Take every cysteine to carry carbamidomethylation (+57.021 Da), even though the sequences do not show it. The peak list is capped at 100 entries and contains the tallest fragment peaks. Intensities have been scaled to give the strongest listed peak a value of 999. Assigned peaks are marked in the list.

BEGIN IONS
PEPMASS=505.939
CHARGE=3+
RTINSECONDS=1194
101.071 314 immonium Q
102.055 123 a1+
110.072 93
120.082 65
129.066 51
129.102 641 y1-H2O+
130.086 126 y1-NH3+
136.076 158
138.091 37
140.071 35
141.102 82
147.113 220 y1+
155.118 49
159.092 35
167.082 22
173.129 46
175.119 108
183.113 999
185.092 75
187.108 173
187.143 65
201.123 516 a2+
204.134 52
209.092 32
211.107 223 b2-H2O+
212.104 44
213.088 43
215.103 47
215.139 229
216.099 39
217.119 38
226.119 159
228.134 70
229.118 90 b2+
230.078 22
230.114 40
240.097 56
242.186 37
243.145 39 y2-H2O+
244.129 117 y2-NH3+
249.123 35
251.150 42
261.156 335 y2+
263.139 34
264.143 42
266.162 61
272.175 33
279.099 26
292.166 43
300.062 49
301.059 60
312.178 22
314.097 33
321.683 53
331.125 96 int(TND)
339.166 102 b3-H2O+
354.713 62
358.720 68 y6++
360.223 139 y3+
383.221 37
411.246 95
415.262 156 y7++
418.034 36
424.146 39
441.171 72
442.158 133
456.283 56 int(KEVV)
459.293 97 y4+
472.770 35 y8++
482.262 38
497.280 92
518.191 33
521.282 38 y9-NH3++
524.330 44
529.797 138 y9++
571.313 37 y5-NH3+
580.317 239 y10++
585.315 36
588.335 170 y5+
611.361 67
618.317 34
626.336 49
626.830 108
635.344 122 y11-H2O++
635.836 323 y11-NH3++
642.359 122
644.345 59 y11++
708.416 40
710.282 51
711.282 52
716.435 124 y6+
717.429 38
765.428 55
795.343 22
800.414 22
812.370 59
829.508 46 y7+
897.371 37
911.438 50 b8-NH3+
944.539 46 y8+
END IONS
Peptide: EVQTNDLKEVVNK, firm
Modified residues: none
Molecular formula: C64H110N18O24
Theoretical neutral mass: 1514.7940 Da
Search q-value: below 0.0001
Protein: Small ribosomal subunit protein eS1 (RPS3A, P61247)
Protein's organism: Homo sapiens

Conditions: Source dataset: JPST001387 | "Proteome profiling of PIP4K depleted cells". The origin of the sample is Homo sapiens. Proteolysis: trypsin. MS instrument: Q Exactive.